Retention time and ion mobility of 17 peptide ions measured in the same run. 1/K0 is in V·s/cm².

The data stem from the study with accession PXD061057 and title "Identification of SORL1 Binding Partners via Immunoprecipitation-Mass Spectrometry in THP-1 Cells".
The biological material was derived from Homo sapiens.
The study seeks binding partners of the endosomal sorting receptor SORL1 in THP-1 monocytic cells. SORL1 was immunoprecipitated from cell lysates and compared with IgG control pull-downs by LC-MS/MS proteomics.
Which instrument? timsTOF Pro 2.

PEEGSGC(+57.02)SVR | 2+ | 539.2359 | 5.6 min | 0.850
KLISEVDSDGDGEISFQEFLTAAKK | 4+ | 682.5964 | 32.7 min | 0.904
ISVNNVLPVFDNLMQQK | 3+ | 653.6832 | 41.1 min | 0.900
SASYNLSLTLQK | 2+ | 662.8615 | 23.2 min | 0.951
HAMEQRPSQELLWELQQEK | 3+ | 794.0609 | 24.9 min | 0.928
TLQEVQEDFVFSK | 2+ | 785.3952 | 27.4 min | 1.029
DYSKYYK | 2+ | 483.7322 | 8.6 min | 0.827
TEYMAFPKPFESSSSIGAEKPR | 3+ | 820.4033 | 25.3 min | 1.067
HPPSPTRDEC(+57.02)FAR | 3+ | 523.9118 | 8.3 min | 0.811
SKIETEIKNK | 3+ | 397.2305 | 6.3 min | 0.719
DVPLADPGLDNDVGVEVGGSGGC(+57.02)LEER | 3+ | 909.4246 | 29.9 min | 1.110
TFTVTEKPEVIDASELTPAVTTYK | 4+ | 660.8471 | 30.0 min | 0.944
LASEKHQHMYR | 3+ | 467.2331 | 5.0 min | 0.779
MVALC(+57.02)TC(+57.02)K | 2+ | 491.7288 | 12.4 min | 0.818
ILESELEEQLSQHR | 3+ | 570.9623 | 23.4 min | 0.838
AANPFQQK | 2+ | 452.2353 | 9.7 min | 0.780
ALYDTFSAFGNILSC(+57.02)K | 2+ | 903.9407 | 39.6 min | 1.113